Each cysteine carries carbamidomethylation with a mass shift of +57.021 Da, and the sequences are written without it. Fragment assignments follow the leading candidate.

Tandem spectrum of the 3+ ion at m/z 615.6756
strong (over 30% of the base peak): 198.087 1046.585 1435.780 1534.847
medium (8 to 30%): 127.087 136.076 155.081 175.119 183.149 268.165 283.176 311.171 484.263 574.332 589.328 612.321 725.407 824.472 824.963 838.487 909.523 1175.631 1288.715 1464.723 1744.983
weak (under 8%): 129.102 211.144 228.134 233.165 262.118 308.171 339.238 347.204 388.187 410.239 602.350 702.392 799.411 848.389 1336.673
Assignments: 175.119 -> y1 +R, 347.204 -> y3 +AT, 484.263 -> y4 +H, 612.321 -> y5 +Q, 725.407 -> y6 +I, 838.487 -> y7 +L, 909.523 -> y8 +A, 1046.585 -> y9 +H, 1175.631 -> y10 +E, 1288.715 -> y11 +L, 1435.780 -> y12 +F, 1534.847 -> y13 +V, 824.472 -> y14++ +L, 1744.983 -> y15 +P, 198.087 -> b2 +(carb)-GP, 311.171 -> b3 +L, 410.239 -> b4 +V, 283.176 -> a3, 183.149 -> internal PL-CO, 211.144 -> internal PL
Best hit: (carb)-GPLVFLEHALIQHATR (prob. 80%)
Measured neutral mass: 1844.005 Da

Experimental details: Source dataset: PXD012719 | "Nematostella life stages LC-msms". Species: Nematostella vectensis. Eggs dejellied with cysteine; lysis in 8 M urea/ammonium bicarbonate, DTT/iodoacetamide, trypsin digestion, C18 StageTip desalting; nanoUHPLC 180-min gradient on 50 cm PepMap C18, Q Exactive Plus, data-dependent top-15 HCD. The peptides result from digestion with trypsin. Where isotope peaks gave a fragment's charge, it was converted to its singly charged m/z.